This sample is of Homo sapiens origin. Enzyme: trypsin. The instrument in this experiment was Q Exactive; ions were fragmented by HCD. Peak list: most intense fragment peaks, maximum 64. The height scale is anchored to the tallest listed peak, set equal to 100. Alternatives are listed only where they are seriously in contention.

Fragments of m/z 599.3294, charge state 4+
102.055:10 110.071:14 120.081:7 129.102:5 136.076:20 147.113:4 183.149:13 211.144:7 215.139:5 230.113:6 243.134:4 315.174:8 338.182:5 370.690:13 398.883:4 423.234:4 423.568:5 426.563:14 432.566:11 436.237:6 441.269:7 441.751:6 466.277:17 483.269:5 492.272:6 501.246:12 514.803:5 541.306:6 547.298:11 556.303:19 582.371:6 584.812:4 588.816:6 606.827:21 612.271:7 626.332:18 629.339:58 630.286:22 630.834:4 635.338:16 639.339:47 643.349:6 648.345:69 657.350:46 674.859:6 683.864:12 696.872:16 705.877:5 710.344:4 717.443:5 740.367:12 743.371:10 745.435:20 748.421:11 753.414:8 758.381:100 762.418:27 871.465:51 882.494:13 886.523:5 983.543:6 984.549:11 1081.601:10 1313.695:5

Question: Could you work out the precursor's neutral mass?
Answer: The neutral mass is 2393.288 Da, from (m/z − 1.00728) × 4.

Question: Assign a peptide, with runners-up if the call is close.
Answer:
1. IRLQAYHTQTTPLIEYYRK (confidence 99%)

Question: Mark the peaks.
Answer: 147.113 [y(1)], 466.277 [y(3)], 629.339 [y(4)], 315.174 [y(4)^2], 758.381 [y(5)], 871.465 [y(6)], 436.237 [y(6)^2], 984.549 [y(7)], 1081.601 [y(8)], 541.306 [y(8)^2], 582.371 [b(5)], 745.435 [b(6)], 882.494 [b(7)], 441.751 [b(7)^2], 983.543 [b(8)], 492.272 [b(8)^2], 556.303 [b(9)^2], 606.827 [b(10)^2], 1313.695 [b(11)], 657.350 [b(11)^2], 705.877 [b(12)^2], 762.418 [b(13)^2], 129.102 [y(1)-H2O], 740.367 [y(5)-H2O], 370.690 [y(5)-H2O^2], 483.269 [b(8)-H2O^2], 547.298 [b(9)-H2O^2], 648.345 [b(11)-H2O^2], 696.872 [b(12)-H2O^2], 753.414 [b(13)-H2O^2], 717.443 [a(6)], 183.149 [internal PL-CO], 211.144 [internal PL], 215.139 [internal IE-CO], 230.113 [internal TQ], 243.134 [internal IE], 102.055 [E immonium], 110.071 [H immonium], 136.076 [Y immonium]

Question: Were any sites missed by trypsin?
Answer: Total missed: 2 (after R2 and R18).

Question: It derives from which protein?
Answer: Adenylate kinase 2, mitochondrial (AK2, P54819), residues 185 to 203.

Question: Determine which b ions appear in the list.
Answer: b5, b6, b7, b8, b9, b10, b11, b12 and b13.

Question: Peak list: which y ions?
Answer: y1, y3, y4, y5, y6, y7 and y8.